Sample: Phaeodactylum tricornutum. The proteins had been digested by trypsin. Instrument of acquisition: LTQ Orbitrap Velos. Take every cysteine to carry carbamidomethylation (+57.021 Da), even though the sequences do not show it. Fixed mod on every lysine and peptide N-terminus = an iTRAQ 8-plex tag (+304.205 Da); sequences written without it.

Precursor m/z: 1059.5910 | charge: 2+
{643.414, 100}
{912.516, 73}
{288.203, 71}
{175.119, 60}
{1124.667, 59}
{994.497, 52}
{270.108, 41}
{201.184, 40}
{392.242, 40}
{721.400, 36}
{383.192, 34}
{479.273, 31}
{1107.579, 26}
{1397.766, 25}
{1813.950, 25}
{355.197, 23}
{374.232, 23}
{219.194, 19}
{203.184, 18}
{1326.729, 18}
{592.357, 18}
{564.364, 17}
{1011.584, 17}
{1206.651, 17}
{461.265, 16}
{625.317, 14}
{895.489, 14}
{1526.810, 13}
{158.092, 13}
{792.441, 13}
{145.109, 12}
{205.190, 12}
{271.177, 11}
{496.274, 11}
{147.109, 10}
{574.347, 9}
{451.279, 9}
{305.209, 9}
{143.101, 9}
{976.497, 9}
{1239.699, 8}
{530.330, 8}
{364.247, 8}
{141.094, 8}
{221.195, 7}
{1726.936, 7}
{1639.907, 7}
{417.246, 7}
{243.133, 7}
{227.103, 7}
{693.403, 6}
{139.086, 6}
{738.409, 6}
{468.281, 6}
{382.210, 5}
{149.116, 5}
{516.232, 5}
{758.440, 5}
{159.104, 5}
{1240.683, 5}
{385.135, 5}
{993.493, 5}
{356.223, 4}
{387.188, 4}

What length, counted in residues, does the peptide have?
It has 17 residues.

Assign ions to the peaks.
y1 +R at 175.12 | y2 +L at 288.20 | y3 +E at 417.25 | y4 +I at 530.33 | y5 +I at 643.41 | y6 +D at 758.44 | y8 +PG at 912.52 | y9 +V at 1011.58 | y10 +L at 1124.67 | y11 +D at 1239.70 | y12 +S at 1326.73 | y13 +A at 1397.77 | y14 +E at 1526.81 | y16 +SL at 1726.94 | b1 +S at 392.24 | b2 +S at 479.27 | b3 +L at 592.36 | b4 +E at 721.40 | b5 +A at 792.44 | b7 +SD at 994.50 | b8 +L at 1107.58 | b9 +V at 1206.65 | y1-NH3 at 158.09 | y2-NH3 at 271.18 | y8-NH3 at 895.49 | b2-H2O at 461.27 | b3-H2O at 574.35 | b7-H2O at 976.50 | a1 at 364.25 | a2 at 451.28 | a3 at 564.36 | LE internal at 243.13 | PGD internal at 270.11 | PGDI internal at 383.19 | ASDL internal at 387.19 | PGDII internal at 496.27 | PGDIIE internal at 625.32

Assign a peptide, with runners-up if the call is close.
SSLEASDLVPGDIIELR - very likely

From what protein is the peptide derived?
P-type Ca(2+) transporter (PTTT1_LOCUS42173, A0A8J9SCB4), residues 128 to 144.

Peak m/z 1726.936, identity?
For m/z 1726.936, the assignment is y16: the last 16 residues (SLEASDLVPGDIIELR), charge 1+.

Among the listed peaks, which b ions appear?
b1, b2, b3, b4, b5, b7, b8 and b9.